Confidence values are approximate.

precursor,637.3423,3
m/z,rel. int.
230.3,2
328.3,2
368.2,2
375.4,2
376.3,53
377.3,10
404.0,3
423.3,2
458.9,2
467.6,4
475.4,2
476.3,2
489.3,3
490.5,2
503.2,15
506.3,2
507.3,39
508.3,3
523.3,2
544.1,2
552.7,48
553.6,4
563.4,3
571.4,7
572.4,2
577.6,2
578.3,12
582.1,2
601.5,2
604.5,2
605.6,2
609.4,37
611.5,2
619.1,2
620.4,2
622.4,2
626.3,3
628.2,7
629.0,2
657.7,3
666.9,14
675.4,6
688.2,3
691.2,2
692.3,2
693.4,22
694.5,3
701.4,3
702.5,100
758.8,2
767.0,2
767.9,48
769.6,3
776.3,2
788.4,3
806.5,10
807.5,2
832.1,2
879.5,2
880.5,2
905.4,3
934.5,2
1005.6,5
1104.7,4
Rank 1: (+229.16)-SWEGSSAAVLDAMK(+229.16)
Confidence: 0.99
Elemental formula: C78[13C]8H138N18[15N]2O26S | Theoretical neutral mass: 1909.0021 Da | Explained intensity: 80% | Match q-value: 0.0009 | Protein match: arginine--tRNA ligase (PAPYR_3916, A0ABQ8UKX4) | Position in protein: 338-351 | Neutral mass: 1909.005 Da | Specificity: one end was not made by the enzyme
Assignments: 376.3 = y1 +K(+229.16), 507.3 = y2 +M, 578.3 = y3 +A, 693.4 = y4 +D, 806.5 = y5 +L, 905.4 = y6 +V, 934.5 = b7, 1005.6 = b8 +A, 1104.7 = b9 +V, 552.7 = b9^2+, 609.4 = b10^2+ +L, 666.9 = b11^2+ +D, 702.5 = b12^2+ +A, 767.9 = b13^2+ +M, 675.4 = y4-18, 458.9 = b7-18^2+, 503.2 = b8^2+ or b2, 377.3 = y1 isotope, 508.3 = y2 isotope, 694.5 = y4 isotope, 807.5 = y5 isotope

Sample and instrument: Sample species: Paratrimastix pyriformis. Cleavage enzyme: trypsin. Fragment spectra were generated by CID and measured on Orbitrap Fusion. Expect fragment mass errors of up to 0.5 m/z.